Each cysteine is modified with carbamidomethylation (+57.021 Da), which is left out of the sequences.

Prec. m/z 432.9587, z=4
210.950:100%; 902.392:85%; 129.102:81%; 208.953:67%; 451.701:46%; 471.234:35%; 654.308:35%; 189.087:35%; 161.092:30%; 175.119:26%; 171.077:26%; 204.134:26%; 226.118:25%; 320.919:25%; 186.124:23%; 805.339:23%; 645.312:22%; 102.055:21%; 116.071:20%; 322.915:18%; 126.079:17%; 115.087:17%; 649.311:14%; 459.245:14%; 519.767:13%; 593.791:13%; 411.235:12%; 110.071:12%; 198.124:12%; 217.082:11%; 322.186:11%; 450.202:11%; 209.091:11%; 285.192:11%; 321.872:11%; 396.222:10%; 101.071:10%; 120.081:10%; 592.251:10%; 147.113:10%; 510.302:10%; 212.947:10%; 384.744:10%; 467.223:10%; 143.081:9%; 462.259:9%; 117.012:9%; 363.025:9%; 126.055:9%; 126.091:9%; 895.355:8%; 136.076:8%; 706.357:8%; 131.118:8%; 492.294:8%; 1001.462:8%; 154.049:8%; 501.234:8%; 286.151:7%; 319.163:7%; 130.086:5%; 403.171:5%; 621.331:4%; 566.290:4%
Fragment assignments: 175.119: y1 +R, 322.186: y2 +F, 459.245: y3 +H, 645.312: y5 +GE, 805.339: y6 +C, 403.171: y6 2+, 902.392: y7 +P, 451.701: y7 2+, 1001.462: y8 +V, 501.234: y8 2+, 593.791: y10 2+ +GK, 471.234: y12 3+ +PQ, 189.087: b2 +TS, 649.311: y11-NH3 2+, 171.077: b2-H2O, 161.092: a2, 285.192: internal GKV, 411.235: internal PQGK, 510.302: internal PQGKV, 101.071: imm. Q, 102.055: imm. E, 110.071: imm. H, 120.081: imm. F
Call: TSEPQGKVPCGEHFR
Match confidence: almost certain, 99%
Modified residues: only the fixed ones
Monoisotopic mass: 1727.8050 Da
Share of listed intensity explained: 41%
Taxon: Homo sapiens
Measured neutral mass: 1727.806 Da
Residues whose order the peaks leave open: T1-S2, P4-Q5, G6-K7, G11-E12

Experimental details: The sample material stems from Homo sapiens. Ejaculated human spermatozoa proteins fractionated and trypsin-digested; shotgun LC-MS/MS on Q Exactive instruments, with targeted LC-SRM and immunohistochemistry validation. Sample details: material: ejaculated spermatozoa. Digest: trypsin. Frag. method: HCD.